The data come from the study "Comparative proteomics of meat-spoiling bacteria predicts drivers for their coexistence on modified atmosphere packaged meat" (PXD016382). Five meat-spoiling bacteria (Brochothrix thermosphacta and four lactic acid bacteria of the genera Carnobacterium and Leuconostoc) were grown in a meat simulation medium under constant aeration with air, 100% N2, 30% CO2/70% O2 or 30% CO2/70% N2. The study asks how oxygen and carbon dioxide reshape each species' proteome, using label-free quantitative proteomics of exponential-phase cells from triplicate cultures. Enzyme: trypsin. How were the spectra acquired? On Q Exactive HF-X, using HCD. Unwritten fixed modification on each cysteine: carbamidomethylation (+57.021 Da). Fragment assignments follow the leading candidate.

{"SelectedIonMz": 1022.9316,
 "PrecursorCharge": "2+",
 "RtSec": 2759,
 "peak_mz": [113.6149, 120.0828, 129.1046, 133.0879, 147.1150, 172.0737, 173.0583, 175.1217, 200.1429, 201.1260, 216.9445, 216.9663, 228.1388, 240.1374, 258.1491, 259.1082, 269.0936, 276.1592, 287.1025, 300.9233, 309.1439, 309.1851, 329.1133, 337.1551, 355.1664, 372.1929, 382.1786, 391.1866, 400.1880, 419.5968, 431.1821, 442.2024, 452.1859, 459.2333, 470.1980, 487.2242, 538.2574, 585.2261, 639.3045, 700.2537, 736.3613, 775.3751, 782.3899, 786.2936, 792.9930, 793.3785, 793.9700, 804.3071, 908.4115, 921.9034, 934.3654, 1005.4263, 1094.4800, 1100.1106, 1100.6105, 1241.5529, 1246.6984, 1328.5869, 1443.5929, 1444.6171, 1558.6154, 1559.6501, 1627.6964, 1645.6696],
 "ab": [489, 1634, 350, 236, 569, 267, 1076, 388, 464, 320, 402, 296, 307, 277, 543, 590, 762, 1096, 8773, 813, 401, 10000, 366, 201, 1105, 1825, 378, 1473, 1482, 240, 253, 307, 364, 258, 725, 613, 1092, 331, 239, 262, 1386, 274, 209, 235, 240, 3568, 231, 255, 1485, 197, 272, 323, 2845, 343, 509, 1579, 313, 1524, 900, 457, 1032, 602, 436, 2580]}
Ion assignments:
147.1150: y1
276.1592: y2
391.1866: y3
538.2574: y4
639.3045: y5
736.3613: y6
793.3785: y7
908.4115: y8
1094.4800: y10
1241.5529: y11
1328.5869: y12
1645.6696: y15
173.0583: b2
287.1025: b3
400.1880: b4
487.2242: b5
804.3071: b8
129.1046: y1-H2O
258.1491: y2-H2O
775.3751: y7-H2O
1005.4263: y9-H2O
269.0936: b3-H2O
382.1786: b4-H2O
470.1980: b5-NH3
585.2261: b6-NH3
700.2537: b7-NH3
786.2936: b8-H2O
934.3654: b9-NH3
259.1082: a3
372.1929: a4
172.0737: int(GN)
200.1429: int(NI-CO)
201.1260: int(IS)
228.1388: int(NI)
431.1821: int(ISDD)
120.0828: F immonium
Proposed sequence: DGNISDDSFADDGPTFDEK
Probability: 99%
Alternative assignments: -
PTMs: none | Molecular formula: C85H121N21O38 | Bonds covered: 15 of 18 | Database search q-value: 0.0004 | Neutral mass: 2043.849 Da